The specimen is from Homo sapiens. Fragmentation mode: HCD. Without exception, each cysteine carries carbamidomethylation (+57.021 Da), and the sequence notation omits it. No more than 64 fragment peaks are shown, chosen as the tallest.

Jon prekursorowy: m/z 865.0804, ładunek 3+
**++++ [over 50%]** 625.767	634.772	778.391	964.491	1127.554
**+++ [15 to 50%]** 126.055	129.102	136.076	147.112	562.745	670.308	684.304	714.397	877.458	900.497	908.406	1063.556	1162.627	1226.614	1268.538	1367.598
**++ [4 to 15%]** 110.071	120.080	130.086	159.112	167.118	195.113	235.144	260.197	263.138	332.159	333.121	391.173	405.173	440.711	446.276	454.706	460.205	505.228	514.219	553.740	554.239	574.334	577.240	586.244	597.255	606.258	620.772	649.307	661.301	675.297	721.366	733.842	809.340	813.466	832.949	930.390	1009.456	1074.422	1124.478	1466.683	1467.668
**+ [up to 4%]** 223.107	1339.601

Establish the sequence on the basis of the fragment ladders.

The precursor, m/z 865.0804 with charge state 3+, has neutral mass 2592.219 Da.

y-ion series, C-terminus onward, starting at 19.018 (water plus a proton):
y1 147.112: +128.094 = K
y2 260.197: +113.085 = L/I
y3 446.276: +186.079 = W
y4 574.334: +128.058 = Q
y5 721.366: +147.032 = M(+15.99)
y6 778.391: +57.025 = G
y7 877.458: +99.067 = V
y8 964.491: +87.033 = S
y9 1127.554: +163.063 = Y
y10 1226.614: +99.060 = V
Whole peptide (MH+) minus the last y ion: 1366.61 = a gap of unknown composition

b series, reading in from the N-terminus, initial value a proton (1.007):
b2 195.113: +194.106 = possibly P + P
b? 649.307: +454.194 = a gap of unknown composition
b? 809.340: +160.033 = C(+57.02)
b? 908.406: +99.066 = V
b? 1009.456: +101.050 = T
b? 1124.478: +115.022 = D
b? 1268.538: +144.060 = a gap that fits G + S (order open)
b? 1367.598: +99.060 = V
b? 1466.683: +99.085 = V

Sequence with mass gaps: [gap 194.106][gap 454.194]CVTD[gap 144.060]VVYSVGM[Oxidation]QWLK. Any L could be I.

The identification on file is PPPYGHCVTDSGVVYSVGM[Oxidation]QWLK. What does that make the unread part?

The gap of 194.106 is PP, calculated 194.106.
The gap of 454.194 is PYGH, calculated 454.196.
The gap of 144.060 is SG, calculated 144.053.
Whole peptide: calculated 2592.214 Da, measured 2592.219.

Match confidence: very strong, 99%
Fragment assignments:
m/z 110.071: H immonium
m/z 129.102: y1-H2O
m/z 130.086: y1-NH3
m/z 136.076: Y immonium
m/z 147.112: y1
m/z 167.118: a2
m/z 195.113: b2
m/z 235.144: int. VY-CO
m/z 260.197: y2
m/z 263.138: int. VY
m/z 333.121: int. GM[Oxidation]Q
m/z 405.173: b7^2
m/z 446.276: y3
m/z 454.706: b8^2
m/z 505.228: b9^2
m/z 553.740: b10-H2O^2
m/z 554.239: b10-H2O^2 13C
m/z 562.745: b10^2
m/z 574.334: y4
m/z 597.255: b11-H2O^2
m/z 606.258: b11^2
m/z 625.767: b12-H2O^2
m/z 634.772: b12^2
m/z 649.307: b6
m/z 675.297: b13-H2O^2
m/z 684.304: b13^2
m/z 714.397: y6-CH4SO
m/z 721.366: y5
m/z 733.842: b14^2
m/z 778.391: y6
m/z 809.340: b7
m/z 877.458: y7
m/z 900.497: y8-CH4SO
m/z 908.406: b8
m/z 964.491: y8
m/z 1009.456: b9
m/z 1063.556: y9-CH4SO
m/z 1124.478: b10
m/z 1127.554: y9
m/z 1162.627: y10-CH4SO
m/z 1226.614: y10
m/z 1268.538: b12
m/z 1339.601: a13
m/z 1367.598: b13
m/z 1466.683: b14